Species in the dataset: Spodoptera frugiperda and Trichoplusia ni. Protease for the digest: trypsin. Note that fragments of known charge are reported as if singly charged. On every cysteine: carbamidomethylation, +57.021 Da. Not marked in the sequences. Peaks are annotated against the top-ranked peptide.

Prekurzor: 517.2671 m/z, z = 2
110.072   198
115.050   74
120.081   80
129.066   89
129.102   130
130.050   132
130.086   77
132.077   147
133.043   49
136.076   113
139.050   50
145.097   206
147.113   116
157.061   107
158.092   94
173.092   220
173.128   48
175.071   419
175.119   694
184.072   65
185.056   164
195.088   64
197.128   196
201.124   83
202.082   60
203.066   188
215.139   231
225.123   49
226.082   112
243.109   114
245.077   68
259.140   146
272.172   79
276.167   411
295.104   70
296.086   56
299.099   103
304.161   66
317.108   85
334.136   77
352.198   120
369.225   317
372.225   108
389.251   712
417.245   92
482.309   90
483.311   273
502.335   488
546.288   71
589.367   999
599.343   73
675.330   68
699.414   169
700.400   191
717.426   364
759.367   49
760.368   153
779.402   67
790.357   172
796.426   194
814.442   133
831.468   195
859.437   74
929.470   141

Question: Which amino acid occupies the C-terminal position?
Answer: Arginine [R].

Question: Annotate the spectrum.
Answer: 175.119 is y1 +R | 276.167 is y2 +T | 389.251 is y3 +L | 502.335 is y4 +I | 589.367 is y5 +S | 717.426 is y6 +Q | 831.468 is y7 +N | 203.066 is b2 +DS | 317.108 is b3 +N | 158.092 is y1-NH3 | 259.140 is y2-NH3 | 372.225 is y3-NH3 | 699.414 is y6-H2O | 700.400 is y6-NH3 | 814.442 is y7-NH3 | 185.056 is b2-H2O | 299.099 is b3-H2O | 175.071 is a2 | 173.128 is internal-SI-CO | 184.072 is internal-SN-H2O | 197.128 is internal-LT-H2O | 201.124 is internal-SI | 202.082 is internal-SN | 215.139 is internal-LT | 243.109 is internal-NQ

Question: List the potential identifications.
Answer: DSNQSILTR
Reliability: high, 99%

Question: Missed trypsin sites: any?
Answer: No missed sites.

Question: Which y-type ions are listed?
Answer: y1, y2, y3, y4, y5, y6 and y7.